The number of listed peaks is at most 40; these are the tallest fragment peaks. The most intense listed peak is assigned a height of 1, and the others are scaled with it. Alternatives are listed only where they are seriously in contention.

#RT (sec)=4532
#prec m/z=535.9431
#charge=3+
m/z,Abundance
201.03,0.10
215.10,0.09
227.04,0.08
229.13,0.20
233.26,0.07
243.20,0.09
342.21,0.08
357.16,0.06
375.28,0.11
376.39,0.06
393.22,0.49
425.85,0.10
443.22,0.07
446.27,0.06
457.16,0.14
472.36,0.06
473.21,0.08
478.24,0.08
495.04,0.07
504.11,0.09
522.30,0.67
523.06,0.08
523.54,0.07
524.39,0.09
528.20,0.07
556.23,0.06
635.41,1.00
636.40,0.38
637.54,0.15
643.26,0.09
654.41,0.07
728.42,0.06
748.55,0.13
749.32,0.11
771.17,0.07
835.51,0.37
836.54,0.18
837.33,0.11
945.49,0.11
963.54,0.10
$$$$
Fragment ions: 393.22 is y3 +SMR, 522.30 is y4 +E, 635.41 is y5 +L, 748.55 is y6 +L, 835.51 is y7 +S, 963.54 is y8 +Q, 643.26 is b6, 375.28 is y3-H2O, 945.49 is y8-H2O, 473.21 is y8-H2O^2, 636.40 is y5 iso1, 836.54 is y7 iso1
Putative peptide: SVLDLDQSLLESMR
Chance of being right: 0.99
Chemical formula: C67H116N18O25S
Calculated mass: 1604.8080 Da
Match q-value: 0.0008
Protein: 26S proteasome non-ATPase regulatory subunit 6 homolog (RPN7, Q93Y35)
Position in protein: 59-72
Cleavage: one end was not made by the enzyme
Order not shown by the fragments: S1-D6, S12-R14

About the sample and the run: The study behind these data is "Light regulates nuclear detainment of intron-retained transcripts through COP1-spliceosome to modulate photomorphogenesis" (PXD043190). In terms of species, the sample is from Arabidopsis thaliana. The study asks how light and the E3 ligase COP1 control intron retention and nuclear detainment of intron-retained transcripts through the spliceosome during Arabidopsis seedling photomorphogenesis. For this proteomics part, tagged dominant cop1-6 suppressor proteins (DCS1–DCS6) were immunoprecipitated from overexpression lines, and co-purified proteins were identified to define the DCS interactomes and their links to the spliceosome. Immunoprecipitation of tagged DCS proteins, on-bead Lys-C/trypsin digestion, StageTip cleanup; Easy-nLC 1200 with a 35 cm C18 column, 75 min gradient; Orbitrap Eclipse DDA with HCD fragmentation and ion-trap MS2. The digesting enzyme was trypsin. The technique used to fragment the peptides was HCD. Fragment masses are of low resolution, good to about 0.5 m/z.